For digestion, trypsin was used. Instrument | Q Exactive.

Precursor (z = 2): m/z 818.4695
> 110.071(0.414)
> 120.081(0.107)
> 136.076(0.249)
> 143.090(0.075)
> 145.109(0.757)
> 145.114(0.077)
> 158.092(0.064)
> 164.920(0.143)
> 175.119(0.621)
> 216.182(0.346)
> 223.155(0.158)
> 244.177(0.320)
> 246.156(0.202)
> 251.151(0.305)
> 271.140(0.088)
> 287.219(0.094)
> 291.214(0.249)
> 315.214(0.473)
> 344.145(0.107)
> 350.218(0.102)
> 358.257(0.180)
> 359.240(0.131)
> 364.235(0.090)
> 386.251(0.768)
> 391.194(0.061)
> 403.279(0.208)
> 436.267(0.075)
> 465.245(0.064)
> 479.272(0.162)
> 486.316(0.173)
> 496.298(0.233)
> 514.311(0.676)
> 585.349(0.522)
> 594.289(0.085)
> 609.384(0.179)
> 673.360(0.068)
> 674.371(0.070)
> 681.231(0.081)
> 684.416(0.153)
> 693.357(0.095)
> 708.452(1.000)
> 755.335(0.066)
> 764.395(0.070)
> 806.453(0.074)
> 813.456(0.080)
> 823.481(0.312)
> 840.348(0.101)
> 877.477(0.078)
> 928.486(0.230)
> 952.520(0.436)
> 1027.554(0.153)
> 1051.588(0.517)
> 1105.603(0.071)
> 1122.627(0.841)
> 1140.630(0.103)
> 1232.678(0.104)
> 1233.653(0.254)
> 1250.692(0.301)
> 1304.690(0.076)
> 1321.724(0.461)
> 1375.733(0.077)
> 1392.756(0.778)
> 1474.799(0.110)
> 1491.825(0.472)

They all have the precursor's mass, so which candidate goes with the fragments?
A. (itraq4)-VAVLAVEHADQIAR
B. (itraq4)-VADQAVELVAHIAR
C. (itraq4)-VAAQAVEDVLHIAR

Chosen: C ((itraq4)-VAAQAVEDVLHIAR).

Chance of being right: 0.99
Assigned peaks: {"y1+": 175.12, "y2+": 246.16, "y3+": 359.24, "y4+": 496.30, "y5+": 609.38, "y6+": 708.45, "y7+": 823.48, "y8+": 952.52, "y9+": 1051.59, "y10+": 1122.63, "y11+": 1250.69, "y12+": 1321.72, "y13+": 1392.76, "b1+": 244.18, "b2+": 315.21, "b3+": 386.25, "b4+": 514.31, "b5+": 585.35, "b6+": 684.42, "b7+": 813.46, "b8+": 928.49, "b9+": 1027.55, "b10+": 1140.63, "y1-NH3+": 158.09, "y4-NH3+": 479.27, "y7-NH3+": 806.45, "y10-NH3+": 1105.60, "y11-H2O+": 1232.68, "y11-NH3+": 1233.65, "y12-NH3+": 1304.69, "y13-NH3+": 1375.73, "a1+": 216.18, "a2+": 287.22, "a3+": 358.26, "a4+": 486.32, "int. LH-CO": 223.16, "int. LH": 251.15, "int. AAQ": 271.14, "int. VED": 344.15, "int. VLH": 350.22, "int. LHI": 364.24, "int. DVLH": 465.25, "H immonium": 110.07, "cleaved tag": 145.11}